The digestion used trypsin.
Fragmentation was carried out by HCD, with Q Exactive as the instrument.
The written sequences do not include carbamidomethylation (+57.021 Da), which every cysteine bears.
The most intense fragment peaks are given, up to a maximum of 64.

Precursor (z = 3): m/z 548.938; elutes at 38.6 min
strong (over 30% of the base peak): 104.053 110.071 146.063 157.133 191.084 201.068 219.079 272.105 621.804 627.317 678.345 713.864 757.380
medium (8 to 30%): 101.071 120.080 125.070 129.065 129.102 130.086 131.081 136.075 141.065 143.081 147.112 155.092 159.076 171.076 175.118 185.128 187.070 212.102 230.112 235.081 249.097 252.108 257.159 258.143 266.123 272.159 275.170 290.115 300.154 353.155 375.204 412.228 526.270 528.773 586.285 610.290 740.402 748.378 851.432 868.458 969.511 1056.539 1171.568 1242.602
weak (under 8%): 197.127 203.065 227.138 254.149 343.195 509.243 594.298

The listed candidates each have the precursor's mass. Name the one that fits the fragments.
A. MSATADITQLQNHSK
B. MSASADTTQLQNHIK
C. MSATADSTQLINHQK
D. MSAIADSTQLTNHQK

Choice D (MSAIADSTQLTNHQK).

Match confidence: confident, 99%
Peak assignments:
101.071  Q immonium
104.053  M immonium
110.071  H immonium
129.102  y1-18
130.086  y1-17
131.081  int(SA-28)
141.065  int(SA-18)
147.112  y1
157.133  int(AI-28)
159.076  int(SA)
185.128  int(AI)
187.070  int(AD)
191.084  a2
201.068  b2-18
203.065  int(DS)
212.102  int(TQ-18)
219.079  b2
230.112  int(TQ)
252.108  int(NH)
254.149  int(SAI-18)
257.159  y2-18
258.143  y2-17
266.123  int(HQ)
272.105  b3-18
272.159  int(SAI)
275.170  y2
290.115  b3
300.154  int(IAD)
343.195  int(TQL)
353.155  int(TNH)
412.228  y3
509.243  y4-17
526.270  y4
528.773  y9^2
586.285  y10^2
610.290  y5-17
621.804  y11^2
627.317  y5
678.345  y12^2
713.864  y13^2
740.402  y6
748.378  y14-18^2
757.380  y14^2
851.432  y7-17
868.458  y7
969.511  y8
1056.539  y9
1171.568  y10
1242.602  y11